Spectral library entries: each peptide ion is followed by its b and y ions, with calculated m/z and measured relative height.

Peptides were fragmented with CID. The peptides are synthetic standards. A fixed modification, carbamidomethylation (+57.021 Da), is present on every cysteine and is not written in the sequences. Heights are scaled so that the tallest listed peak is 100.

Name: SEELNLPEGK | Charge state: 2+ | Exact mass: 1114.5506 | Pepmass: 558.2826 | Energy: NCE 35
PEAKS
430.230/100.0 (y4+);
899.483/49.4 (y8+);
686.336/43.7 (b6+);
657.357/38.0 (y6+);
770.441/25.7 (y7+);
543.314/24.9 (y5+);
217.082/21.2 (b2+);
459.209/17.2 (b4+);
346.124/16.9 (b3+);
450.245/7.8 (y8++);
573.251/7.8 (b5+);
204.134/5.2 (y2+);
912.431/5.1 (b8+);
333.177/2.5 (y3+);
969.452/1.8 (b9+);
783.388/1.7 (b7+);
514.767/0.9 (y9++);
329.182/0.3 (y6++);
272.160/0.3 (y5++);
1028.526/0.1 (y9+)
END

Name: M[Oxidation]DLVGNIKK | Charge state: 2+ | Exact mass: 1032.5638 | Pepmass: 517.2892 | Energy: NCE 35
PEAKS
559.356/100.0 (y5+);
658.425/89.5 (y6+);
376.154/75.5 (b3+);
771.509/48.3 (y7+);
263.070/32.3 (b2+);
475.222/20.9 (b4+);
759.371/17.6 (b7+);
386.258/14.8 (y7++);
887.466/10.7 (b8+);
275.208/8.2 (y2+);
886.536/7.3 (y8+);
502.335/6.0 (y4+);
388.292/4.8 (y3+);
646.286/3.2 (b6+);
443.771/2.7 (y8++);
444.236/2.7 (b8++);
147.113/1.5 (y1+);
532.244/0.9 (b5+);
329.716/0.8 (y6++);
280.182/0.1 (y5++)
END

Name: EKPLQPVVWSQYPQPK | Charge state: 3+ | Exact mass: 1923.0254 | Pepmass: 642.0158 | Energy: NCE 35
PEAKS
632.340/100.0 (y5+);
469.277/75.2 (y4+);
664.854/59.1 (y11++);
840.941/58.1 (b14++);
728.385/54.0 (b12++);
728.883/54.0 (y12++);
847.431/47.6 (y7+);
517.259/40.4 (y8++);
760.399/38.3 (y6+);
833.951/38.0 (y14++);
1033.510/37.2 (y8+);
891.530/26.2 (b8+);
596.340/22.7 (b5+);
582.824/21.8 (b10++);
539.308/21.4 (b9++);
396.734/17.3 (b7++);
244.166/16.8 (y2+);
566.793/16.2 (y9++);
446.269/16.0 (b8++);
1132.579/13.8 (y9+);
792.461/12.6 (b7+);
424.219/12.0 (y7++);
889.467/10.2 (b15++);
616.327/8.8 (y10++);
1077.609/7.3 (b9+);
897.999/7.1 (y15++);
776.912/6.4 (b13++);
468.282/5.6 (b4+);
372.224/4.8 (y3+);
693.393/4.8 (b6+);
785.425/4.3 (y13++);
355.198/3.3 (b3+);
316.674/2.7 (y5++);
380.703/2.6 (y6++);
258.145/2.6 (b2+);
1164.641/2.3 (b10+);
1328.700/2.2 (y11+);
347.200/1.7 (b6++);
235.142/1.2 (y4++);
1231.647/0.5 (y10+);
1292.700/0.5 (b11+);
1455.763/0.4 (b12+);
1552.816/0.1 (b13+);
1456.758/0.1 (y12+)
END

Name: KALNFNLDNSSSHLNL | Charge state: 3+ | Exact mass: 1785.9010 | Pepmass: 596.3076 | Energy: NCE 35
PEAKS
828.410/100.0 (b15++);
771.389/35.3 (b14++);
559.285/13.7 (b10++);
574.335/9.4 (b5+);
458.748/8.3 (b8++);
670.352/8.3 (y6+);
550.273/7.6 (y10++);
515.769/7.4 (b9++);
246.145/6.7 (y2+);
688.378/6.2 (b6+);
801.462/6.1 (b7+);
757.384/5.7 (y7+);
401.235/5.2 (b7++);
493.731/5.0 (y9++);
427.266/5.0 (b4+);
583.320/4.8 (y5+);
496.288/4.7 (y4+);
871.427/4.5 (y8+);
916.489/4.3 (b8+);
436.217/3.1 (y8++);
344.692/2.6 (b6++);
714.847/2.3 (b13++);
986.454/2.2 (y9+);
794.392/1.9 (y14++);
680.828/1.8 (y12++);
313.223/1.8 (b3+);
359.229/1.7 (y3+);
607.294/1.7 (y11++);
379.196/1.6 (y7++);
200.139/1.1 (b2+);
646.318/1.0 (b12++);
1030.532/1.0 (b9+);
214.137/0.5 (b4++);
335.680/0.4 (y6++);
1099.538/0.3 (y10+);
292.164/0.3 (y5++);
1117.564/0.1 (b10+);
1204.596/0.1 (b11+);
1291.628/0.1 (b12+);
1213.581/0.1 (y11+)
END